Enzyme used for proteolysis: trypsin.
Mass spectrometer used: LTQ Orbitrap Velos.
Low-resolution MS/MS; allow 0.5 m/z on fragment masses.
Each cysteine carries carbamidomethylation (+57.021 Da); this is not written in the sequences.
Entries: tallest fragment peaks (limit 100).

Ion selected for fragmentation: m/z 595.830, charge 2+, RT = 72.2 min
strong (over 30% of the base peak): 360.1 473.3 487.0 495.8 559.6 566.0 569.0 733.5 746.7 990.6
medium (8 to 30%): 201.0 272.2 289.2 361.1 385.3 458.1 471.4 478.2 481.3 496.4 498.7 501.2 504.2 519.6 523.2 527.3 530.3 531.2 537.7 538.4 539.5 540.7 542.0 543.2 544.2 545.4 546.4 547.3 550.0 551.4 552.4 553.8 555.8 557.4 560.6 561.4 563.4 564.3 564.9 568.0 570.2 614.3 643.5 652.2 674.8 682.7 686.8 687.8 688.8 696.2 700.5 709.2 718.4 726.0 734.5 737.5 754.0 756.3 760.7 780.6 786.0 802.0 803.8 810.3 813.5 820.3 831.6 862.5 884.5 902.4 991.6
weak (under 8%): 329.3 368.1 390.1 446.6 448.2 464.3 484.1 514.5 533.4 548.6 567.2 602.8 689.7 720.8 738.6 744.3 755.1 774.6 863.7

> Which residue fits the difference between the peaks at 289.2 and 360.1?
Peak-to-peak difference 70.9; matches alanine (A), residue mass 71.0.

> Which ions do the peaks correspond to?
272.2 → y2-NH3
289.2 → y2
329.3 → b3
360.1 → y3
361.1 → y3 13C
473.3 → y4
495.8 → y8++
718.4 → b6
733.5 → y6
734.5 → y6 13C
831.6 → b7
862.5 → y7
884.5 → b8-H2O
990.6 → y8
991.6 → y8 13C

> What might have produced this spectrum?
TVQEFLLANR - very high

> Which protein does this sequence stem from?
Sodium-dependent multivitamin transporter (SLC5A6, A0A8V0Y9C5), residues 34 to 43.

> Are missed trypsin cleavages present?
No missed sites.

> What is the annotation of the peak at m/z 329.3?
The peak at m/z 329.3 is b3: the first 3 residues (TVQ), charge 1+.

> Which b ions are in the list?
b3, b6 and b7.